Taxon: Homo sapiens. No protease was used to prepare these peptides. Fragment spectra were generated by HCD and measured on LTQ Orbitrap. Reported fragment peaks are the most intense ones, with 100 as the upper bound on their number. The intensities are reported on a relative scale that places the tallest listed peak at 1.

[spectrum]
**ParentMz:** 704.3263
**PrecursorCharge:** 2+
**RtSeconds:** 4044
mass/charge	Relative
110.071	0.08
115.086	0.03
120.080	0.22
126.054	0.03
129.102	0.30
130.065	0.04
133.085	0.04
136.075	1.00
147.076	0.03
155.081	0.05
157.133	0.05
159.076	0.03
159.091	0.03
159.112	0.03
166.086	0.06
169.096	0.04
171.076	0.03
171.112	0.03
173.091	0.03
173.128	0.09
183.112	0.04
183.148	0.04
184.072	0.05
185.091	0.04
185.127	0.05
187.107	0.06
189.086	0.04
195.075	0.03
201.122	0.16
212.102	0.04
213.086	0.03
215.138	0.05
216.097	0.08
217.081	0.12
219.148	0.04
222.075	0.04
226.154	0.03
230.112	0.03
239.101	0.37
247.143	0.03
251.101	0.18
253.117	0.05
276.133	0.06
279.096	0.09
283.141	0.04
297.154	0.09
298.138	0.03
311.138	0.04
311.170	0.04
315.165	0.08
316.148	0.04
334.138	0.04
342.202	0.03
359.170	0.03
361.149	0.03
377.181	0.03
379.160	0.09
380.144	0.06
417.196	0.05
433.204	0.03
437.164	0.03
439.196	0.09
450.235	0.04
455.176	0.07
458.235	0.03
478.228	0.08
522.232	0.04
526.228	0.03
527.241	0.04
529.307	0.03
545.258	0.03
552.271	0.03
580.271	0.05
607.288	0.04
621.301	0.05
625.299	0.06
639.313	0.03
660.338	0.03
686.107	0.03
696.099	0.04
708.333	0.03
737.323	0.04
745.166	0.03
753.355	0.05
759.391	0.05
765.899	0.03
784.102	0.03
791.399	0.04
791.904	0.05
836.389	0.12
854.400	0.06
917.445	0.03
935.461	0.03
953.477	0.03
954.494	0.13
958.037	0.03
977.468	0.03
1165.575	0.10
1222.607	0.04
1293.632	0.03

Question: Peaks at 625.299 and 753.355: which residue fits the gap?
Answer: A gap of 128.056 fits glutamine (Q), residue mass 128.059.

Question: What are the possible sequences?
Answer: VSQYFQTVTDYG
Match probability: 99%
Not ruled out: none close

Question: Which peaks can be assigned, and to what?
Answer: 120.08: F immonium | 136.08: Y immonium | 159.11: a2 | 169.10: b2-H2O | 187.11: b2 | 239.10: y2 | 297.15: b3-H2O | 298.14: b3-NH3 | 315.17: b3 | 316.15: int VTD | 359.17: int FQT-H2O | 361.15: int SQY-H2O | 377.18: int FQT | 379.16: int SQY | 380.14: int TDY | 417.20: int TVTD | 437.16: y4-H2O | 439.20: int QYF | 450.24: a4 | 455.18: y4 | 478.23: b4 | 526.23: int SQYF | 607.29: b5-H2O | 625.30: b5 | 753.36: b6 | 836.39: b7-H2O | 854.40: b7 | 935.46: b8-H2O | 953.48: b8

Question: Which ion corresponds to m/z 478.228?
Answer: The signal at m/z 478.228 is annotated b4: the first 4 residues (VSQY), charge 1+.

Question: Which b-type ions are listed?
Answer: b2, b3, b4, b5, b6, b7 and b8.